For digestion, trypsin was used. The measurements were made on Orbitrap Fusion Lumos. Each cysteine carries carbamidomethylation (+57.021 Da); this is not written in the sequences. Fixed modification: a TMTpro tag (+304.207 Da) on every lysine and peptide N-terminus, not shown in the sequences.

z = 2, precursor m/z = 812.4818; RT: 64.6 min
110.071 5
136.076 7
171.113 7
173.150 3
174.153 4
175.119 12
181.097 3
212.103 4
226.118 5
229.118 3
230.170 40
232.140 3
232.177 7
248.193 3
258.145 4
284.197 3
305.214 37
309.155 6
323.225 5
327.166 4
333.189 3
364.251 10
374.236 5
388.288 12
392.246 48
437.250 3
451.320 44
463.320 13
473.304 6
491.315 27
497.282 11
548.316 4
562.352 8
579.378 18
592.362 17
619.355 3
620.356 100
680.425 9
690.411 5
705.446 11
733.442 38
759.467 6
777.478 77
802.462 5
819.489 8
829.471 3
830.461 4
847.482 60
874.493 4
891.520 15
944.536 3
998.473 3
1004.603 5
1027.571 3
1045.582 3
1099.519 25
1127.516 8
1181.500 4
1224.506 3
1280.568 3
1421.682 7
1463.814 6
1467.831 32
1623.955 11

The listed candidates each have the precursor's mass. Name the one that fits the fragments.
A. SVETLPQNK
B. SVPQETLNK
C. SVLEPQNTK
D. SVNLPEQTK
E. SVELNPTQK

Answer: E, SVELNPTQK.

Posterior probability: 99%
Fragment assignments: 212.103 -> int(NP), 229.118 -> int(VE), 305.214 -> intact tag, 309.155 -> int(PTQ-H2O), 327.166 -> int(PTQ), 364.251 -> a1, 392.246 -> b1, 451.320 -> y1, 463.320 -> a2, 473.304 -> b2-H2O, 491.315 -> b2, 562.352 -> y2-NH3, 579.378 -> y2, 592.362 -> a3, 620.356 -> b3, 680.425 -> y3, 705.446 -> a4, 733.442 -> b4, 759.467 -> y4-H2O, 777.478 -> y4, 819.489 -> a5, 829.471 -> b5-H2O, 830.461 -> b5-NH3, 847.482 -> b5, 874.493 -> y5-NH3, 891.520 -> y5, 944.536 -> b6, 1004.603 -> y6, 1027.571 -> b7-H2O, 1045.582 -> b7, 1623.955 -> precursor